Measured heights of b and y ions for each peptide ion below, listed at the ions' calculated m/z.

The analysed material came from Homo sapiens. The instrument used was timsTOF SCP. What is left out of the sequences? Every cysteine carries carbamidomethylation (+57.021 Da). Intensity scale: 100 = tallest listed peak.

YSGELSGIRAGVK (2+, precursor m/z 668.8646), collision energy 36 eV
437.167[36] b4;
550.251[63] b5;
694.304[50] b7;
700.446[78] y7;
787.478[39] y8;
900.562[65] y9;
1029.605[62] y10;
1091.548[100] b11

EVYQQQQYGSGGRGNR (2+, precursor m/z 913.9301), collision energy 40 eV
229.118[8] b2;
346.183[44] y3;
502.284[74] y4;
616.327[28] y6;
648.299[60] b5;
760.381[58] y8;
904.416[34] b7;
1067.479[100] b8;
1538.698[20] b14

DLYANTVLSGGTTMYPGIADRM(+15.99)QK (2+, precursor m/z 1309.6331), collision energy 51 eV
422.207[82] y3;
678.309[57] b6;
777.378[49] b7;
890.462[19] b8;
934.477[54] y8;
1031.530[100] y9

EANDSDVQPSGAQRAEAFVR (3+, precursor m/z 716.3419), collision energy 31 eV
430.157[50] b4;
488.770[62] y8++;
492.293[67] y4;
632.216[74] b6;
644.841[100] y12++;
692.373[43] y6;
708.871[69] y13++;
731.284[36] b7;
758.405[66] y14++;
815.918[64] y15++;
859.343[32] b8;
859.434[60] y16++;
916.948[84] y17++;
973.969[23] y18++

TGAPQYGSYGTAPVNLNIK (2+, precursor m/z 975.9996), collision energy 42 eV
374.240[23] y3;
455.225[93] b5;
487.324[88] y4;
601.367[100] y5;
618.288[77] b6;
675.310[63] b7;
762.342[85] b8;
797.488[62] y7;
868.525[46] y8;
925.405[89] b9;
969.573[51] y9;
1026.594[84] y10;
1154.511[69] b12;
1189.658[88] y11;
1333.711[12] y13

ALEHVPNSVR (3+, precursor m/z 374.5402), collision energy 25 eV
274.187[85] y2;
336.195[21] y6++;
361.219[62] y3;
451.230[55] b4;
475.262[100] y4;
572.315[99] y5;
671.383[98] y6

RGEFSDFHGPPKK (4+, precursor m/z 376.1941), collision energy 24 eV
214.130[61] b2;
332.200[80] y6++;
343.172[100] b3;
372.261[84] y3;
463.248[63] y8++;
469.313[55] y4;
490.241[49] b4;
506.764[28] y9++;
526.335[85] y5;
577.273[54] b5;
580.298[6] y10++;
663.394[49] y6;
692.300[45] b6;
810.462[70] y7